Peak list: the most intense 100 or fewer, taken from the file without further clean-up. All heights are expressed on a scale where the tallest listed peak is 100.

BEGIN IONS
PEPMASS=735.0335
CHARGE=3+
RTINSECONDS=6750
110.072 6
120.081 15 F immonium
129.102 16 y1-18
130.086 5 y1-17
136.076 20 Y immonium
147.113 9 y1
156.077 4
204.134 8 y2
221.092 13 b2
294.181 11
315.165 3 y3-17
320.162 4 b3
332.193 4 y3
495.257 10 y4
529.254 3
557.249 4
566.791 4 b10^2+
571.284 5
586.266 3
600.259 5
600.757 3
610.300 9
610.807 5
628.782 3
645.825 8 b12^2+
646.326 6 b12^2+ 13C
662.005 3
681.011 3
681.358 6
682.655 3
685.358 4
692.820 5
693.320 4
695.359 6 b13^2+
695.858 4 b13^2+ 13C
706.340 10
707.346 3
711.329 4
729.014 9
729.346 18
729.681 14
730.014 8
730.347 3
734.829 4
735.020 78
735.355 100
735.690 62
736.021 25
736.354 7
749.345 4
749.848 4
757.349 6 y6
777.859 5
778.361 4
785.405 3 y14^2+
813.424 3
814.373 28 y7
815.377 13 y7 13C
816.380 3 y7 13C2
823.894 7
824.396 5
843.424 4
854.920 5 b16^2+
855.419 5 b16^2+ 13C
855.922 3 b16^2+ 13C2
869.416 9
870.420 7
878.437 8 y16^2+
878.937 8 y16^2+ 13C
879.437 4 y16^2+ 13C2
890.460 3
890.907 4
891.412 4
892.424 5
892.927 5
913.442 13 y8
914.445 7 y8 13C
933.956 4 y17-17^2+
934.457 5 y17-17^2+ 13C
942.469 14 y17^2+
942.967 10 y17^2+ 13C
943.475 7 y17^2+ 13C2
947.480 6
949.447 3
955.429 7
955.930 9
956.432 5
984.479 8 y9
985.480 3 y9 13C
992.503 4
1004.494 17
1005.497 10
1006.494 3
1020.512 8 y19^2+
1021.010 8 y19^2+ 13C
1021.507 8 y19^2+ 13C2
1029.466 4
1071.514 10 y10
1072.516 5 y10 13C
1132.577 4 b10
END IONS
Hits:
* YGVQADRVDKSAVGFDYQGK 0.99
Modified residues: none
From protein: Src substrate cortactin (CTTN, Q14247)
Residues: 162-181
Measured neutral mass: 2202.079 Da
Order not shown by the fragments: A5-D6, R7-K10, F15-D16

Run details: Source organism: Homo sapiens. The sample: strain: HCC1143; material: cells; extract: HLA class I bound peptides (immunoprecipitation); method: Q Exactive. The fragmentation method was HCD.